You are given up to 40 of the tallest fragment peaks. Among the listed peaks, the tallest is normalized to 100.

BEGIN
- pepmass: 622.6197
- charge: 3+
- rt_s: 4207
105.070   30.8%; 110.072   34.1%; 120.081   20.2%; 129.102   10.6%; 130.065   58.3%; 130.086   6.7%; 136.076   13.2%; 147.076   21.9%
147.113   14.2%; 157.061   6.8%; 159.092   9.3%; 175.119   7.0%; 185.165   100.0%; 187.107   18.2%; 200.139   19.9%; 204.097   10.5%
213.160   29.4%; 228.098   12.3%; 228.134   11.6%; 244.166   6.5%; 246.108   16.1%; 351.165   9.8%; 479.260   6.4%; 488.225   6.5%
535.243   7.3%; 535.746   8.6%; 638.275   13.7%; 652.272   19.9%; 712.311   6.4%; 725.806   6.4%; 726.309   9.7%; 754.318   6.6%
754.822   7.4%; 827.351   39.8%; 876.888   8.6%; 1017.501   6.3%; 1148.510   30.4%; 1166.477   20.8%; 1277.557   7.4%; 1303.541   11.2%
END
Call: IVSSAMEPDREYHFGQ (confidence 0.99)
Modifications: none; Elemental formula: C81H120N22O27S; Monoisotopic mass: 1864.8414 Da; Matched intensity: 55%; Bonds covered: 8 of 15; Organism: Homo sapiens; Stretches of unproven order: S3-M6, P8-Y12
Peaks accounted for:
  110.072 immonium H
  120.081 immonium F
  136.076 immonium Y
  147.076 y_1
  185.165 a_2
  187.107 int VS
  204.097 y_2
  213.160 b_2
  228.098 int SSA-H2O
  246.108 int SSA
  351.165 y_3
  488.225 y_4
  827.351 y_14++
  876.888 y_15++
  1148.510 y_9
  1277.557 y_10

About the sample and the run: Source species: Homo sapiens. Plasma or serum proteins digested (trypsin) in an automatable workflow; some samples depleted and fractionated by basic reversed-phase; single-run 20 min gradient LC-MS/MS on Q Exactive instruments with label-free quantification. Experimental condition: extract: depleted plasma, basic reversed-phase peptide fraction; fraction: 7. Frag. method: HCD.